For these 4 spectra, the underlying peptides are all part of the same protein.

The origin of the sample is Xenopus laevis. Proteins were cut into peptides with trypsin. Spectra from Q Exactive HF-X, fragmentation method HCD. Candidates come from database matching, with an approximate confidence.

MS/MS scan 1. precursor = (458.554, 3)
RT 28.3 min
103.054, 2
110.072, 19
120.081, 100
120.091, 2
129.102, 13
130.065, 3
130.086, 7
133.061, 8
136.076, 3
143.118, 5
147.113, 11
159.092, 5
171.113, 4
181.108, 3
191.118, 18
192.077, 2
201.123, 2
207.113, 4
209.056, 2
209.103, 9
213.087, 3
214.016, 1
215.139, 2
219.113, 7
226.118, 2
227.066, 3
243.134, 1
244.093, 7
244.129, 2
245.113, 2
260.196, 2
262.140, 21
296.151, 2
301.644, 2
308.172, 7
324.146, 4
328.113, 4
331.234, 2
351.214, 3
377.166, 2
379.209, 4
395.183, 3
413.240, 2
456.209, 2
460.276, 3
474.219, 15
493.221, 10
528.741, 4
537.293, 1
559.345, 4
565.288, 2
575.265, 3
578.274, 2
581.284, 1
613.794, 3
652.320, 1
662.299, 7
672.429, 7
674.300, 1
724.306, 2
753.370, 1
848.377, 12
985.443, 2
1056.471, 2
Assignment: FAVAHWSTPDDK [0.99]
Interpreted peaks:
mz,ion
147.11,y1
262.14,y2
377.17,y3
474.22,y4
575.27,y5
662.30,y6
848.38,y7
985.44,y8
493.22,y8^2
1056.47,y9
528.74,y9^2
578.27,y10^2
613.79,y11^2
219.11,b2
129.10,y1-H2O
130.09,y1-NH3
244.13,y2-H2O
245.11,y2-NH3
456.21,y4-H2O
191.12,a2
143.12,internal-AV-CO
171.11,internal-AV
181.11,internal-AH-CO
209.10,internal-AH
213.09,internal-PD
296.15,internal-HW-CO
308.17,internal-VAH
324.15,internal-HW
328.11,internal-PDD
379.21,internal-AVAH
395.18,internal-AHW
110.07,imm H
120.08,imm F
159.09,imm W

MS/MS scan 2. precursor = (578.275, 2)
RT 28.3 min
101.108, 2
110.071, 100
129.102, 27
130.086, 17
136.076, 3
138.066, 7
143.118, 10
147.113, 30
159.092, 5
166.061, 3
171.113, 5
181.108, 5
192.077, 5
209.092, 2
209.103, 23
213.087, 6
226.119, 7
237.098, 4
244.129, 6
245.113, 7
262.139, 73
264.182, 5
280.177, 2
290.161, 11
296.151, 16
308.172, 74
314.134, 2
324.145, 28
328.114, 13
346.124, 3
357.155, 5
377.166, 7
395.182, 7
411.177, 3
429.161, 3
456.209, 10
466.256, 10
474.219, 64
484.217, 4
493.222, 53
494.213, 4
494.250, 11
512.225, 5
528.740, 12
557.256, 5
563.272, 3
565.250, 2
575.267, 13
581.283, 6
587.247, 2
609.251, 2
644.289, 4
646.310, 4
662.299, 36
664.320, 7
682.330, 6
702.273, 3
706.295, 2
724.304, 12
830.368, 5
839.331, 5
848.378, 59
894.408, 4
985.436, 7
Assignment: VAHWSTPDDK [0.99]
Interpreted peaks:
mz,ion
147.11,y1
262.14,y2
377.17,y3
474.22,y4
575.27,y5
662.30,y6
848.38,y7
985.44,y8
493.22,y8^2
528.74,y9^2
171.11,b2
308.17,b3
494.25,b4
581.28,b5
682.33,b6
894.41,b8
129.10,y1-H2O
130.09,y1-NH3
244.13,y2-H2O
245.11,y2-NH3
456.21,y4-H2O
557.26,y5-H2O
644.29,y6-H2O
830.37,y7-H2O
484.22,y8-H2O^2
290.16,b3-H2O
563.27,b5-H2O
664.32,b6-H2O
143.12,a2
280.18,a3
466.26,a4
181.11,internal-AH-CO
209.10,internal-AH
213.09,internal-PD
296.15,internal-HW-CO
314.13,internal-TPD
324.15,internal-HW
328.11,internal-PDD
395.18,internal-AHW
411.18,internal-HWS
429.16,internal-TPDD
512.23,internal-HWST
101.11,imm K
110.07,imm H
159.09,imm W

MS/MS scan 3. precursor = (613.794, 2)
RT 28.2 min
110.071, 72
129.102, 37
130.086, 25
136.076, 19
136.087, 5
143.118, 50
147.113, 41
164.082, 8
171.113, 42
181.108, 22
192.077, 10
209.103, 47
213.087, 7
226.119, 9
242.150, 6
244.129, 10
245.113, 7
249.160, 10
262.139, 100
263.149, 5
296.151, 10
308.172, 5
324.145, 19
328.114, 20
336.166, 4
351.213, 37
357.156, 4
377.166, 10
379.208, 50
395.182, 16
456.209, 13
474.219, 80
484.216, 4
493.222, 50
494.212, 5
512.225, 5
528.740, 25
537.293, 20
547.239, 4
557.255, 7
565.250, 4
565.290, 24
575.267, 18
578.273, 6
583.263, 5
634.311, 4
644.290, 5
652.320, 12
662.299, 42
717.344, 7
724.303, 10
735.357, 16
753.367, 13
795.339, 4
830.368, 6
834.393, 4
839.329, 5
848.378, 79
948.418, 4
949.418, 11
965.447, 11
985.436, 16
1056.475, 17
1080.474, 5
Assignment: AVAHWSTPDDK [0.99]
Interpreted peaks:
mz,ion
147.11,y1
262.14,y2
377.17,y3
474.22,y4
575.27,y5
662.30,y6
848.38,y7
985.44,y8
493.22,y8^2
1056.48,y9
528.74,y9^2
578.27,y10^2
171.11,b2
242.15,b3
379.21,b4
565.29,b5
652.32,b6
753.37,b7
965.45,b9
1080.47,b10
129.10,y1-H2O
130.09,y1-NH3
244.13,y2-H2O
245.11,y2-NH3
456.21,y4-H2O
557.26,y5-H2O
644.29,y6-H2O
830.37,y7-H2O
484.22,y8-H2O^2
634.31,b6-H2O
735.36,b7-H2O
143.12,a2
351.21,a4
537.29,a5
181.11,internal-AH-CO
209.10,internal-AH
213.09,internal-PD
296.15,internal-HW-CO
308.17,internal-VAH
324.15,internal-HW
328.11,internal-PDD
395.18,internal-AHW
512.23,internal-HWST
110.07,imm H

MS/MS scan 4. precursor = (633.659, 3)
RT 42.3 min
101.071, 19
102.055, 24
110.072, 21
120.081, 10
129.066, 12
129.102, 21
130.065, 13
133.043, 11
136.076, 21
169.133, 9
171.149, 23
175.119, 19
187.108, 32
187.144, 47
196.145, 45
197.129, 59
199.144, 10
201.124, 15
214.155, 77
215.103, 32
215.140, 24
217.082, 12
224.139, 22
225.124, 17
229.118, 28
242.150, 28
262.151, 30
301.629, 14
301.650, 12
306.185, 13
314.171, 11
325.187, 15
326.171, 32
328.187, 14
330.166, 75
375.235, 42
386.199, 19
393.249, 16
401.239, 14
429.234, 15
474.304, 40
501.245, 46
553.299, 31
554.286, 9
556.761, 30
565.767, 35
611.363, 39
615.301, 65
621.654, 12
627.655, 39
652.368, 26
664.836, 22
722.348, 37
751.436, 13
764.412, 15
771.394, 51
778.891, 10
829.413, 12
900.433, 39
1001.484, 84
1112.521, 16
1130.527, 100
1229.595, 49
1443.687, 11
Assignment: QLTLDVVETEC[Carbamidomethyl]HVLSR [0.99]
Interpreted peaks:
mz,ion
175.12,y1
262.15,y2
375.24,y3
474.30,y4
611.36,y5
306.19,y5^2
771.39,y6
386.20,y6^2
900.43,y7
1001.48,y8
501.25,y8^2
1130.53,y9
565.77,y9^2
1229.60,y10
615.30,y10^2
664.84,y11^2
1443.69,y12
722.35,y12^2
778.89,y13^2
829.41,y14^2
242.15,b2
1112.52,y9-H2O
556.76,y9-H2O^2
224.14,b2-H2O
225.12,b2-NH3
325.19,b3-H2O
326.17,b3-NH3
553.30,b5-H2O
554.29,b5-NH3
652.37,b6-H2O
751.44,b7-H2O
101.07,a1
214.16,a2
627.66,parent-H2O^3
171.15,internal-VV-CO
187.11,internal-DV-CO
187.14,internal-LT-CO
197.13,internal-LT-H2O
199.14,internal-VV
201.12,internal-LS
215.10,internal-DV
215.14,internal-LT
229.12,internal-LD
314.17,internal-DVV
328.19,internal-LDV
330.17,internal-TLD
429.23,internal-TLDV
102.06,imm E
110.07,imm H
133.04,imm C(cam)

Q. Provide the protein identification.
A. Fetuin-B (fetub.L, A0A1L8GA27).

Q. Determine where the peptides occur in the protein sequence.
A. QLTLDVVETECHVLSR (83-98), FAVAHWSTPDDK (240-251), AVAHWSTPDDK (241-251), VAHWSTPDDK (242-251).

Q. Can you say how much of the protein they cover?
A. Residue count: 28 covered of 429 total (7%).